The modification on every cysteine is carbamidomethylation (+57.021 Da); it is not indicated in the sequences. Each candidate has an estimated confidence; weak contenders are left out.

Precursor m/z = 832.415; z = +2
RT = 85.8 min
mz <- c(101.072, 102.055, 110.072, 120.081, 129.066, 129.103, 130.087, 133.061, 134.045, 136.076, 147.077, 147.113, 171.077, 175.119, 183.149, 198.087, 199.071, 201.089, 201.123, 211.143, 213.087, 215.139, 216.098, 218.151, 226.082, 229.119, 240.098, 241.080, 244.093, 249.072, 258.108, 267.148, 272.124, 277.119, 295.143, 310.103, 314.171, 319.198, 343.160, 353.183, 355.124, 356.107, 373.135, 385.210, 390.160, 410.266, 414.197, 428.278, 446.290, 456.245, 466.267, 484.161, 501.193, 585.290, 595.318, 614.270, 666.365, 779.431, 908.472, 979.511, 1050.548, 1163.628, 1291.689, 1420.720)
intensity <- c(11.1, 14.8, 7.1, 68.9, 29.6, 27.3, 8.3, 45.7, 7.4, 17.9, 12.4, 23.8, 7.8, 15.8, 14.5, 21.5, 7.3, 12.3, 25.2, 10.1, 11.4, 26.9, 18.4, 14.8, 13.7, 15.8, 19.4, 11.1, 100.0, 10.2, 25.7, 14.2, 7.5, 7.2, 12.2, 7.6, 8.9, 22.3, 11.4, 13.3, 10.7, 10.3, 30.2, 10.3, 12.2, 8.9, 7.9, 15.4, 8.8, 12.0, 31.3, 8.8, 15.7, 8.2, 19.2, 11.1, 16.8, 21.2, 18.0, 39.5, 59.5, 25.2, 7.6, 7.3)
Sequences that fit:
1) N[Deamidated]QEQLAAELAEFTAK | 50%
2) NQ[Deamidated]EQLAAELAEFTAK | 45%
Interpreted peaks (best match):
* 101.072 = immonium Q
* 102.055 = immonium E
* 120.081 = immonium F
* 129.103 = y1-H2O
* 130.087 = y1-NH3
* 147.113 = y1
* 201.089 = int AE
* 201.123 = y2-NH3
* 216.098 = a2
* 218.151 = y2
* 226.082 = b2-H2O
* 240.098 = int QE-H2O
* 244.093 = b2
* 258.108 = int QE
* 272.124 = int AAE
* 277.119 = int EF
* 314.171 = int AEL
* 319.198 = y3
* 355.124 = b3-H2O
* 356.107 = b3-NH3
* 373.135 = b3
* 385.210 = int LAAE
* 466.267 = y4
* 501.193 = b4
* 779.431 = y7
* 908.472 = y8
* 979.511 = y9
* 1050.548 = y10
* 1163.628 = y11
* 1291.689 = y12
* 1420.720 = y13

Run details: Derived from Homo sapiens. Digestion of the proteins employed trypsin. The peptide ions were fragmented by HCD.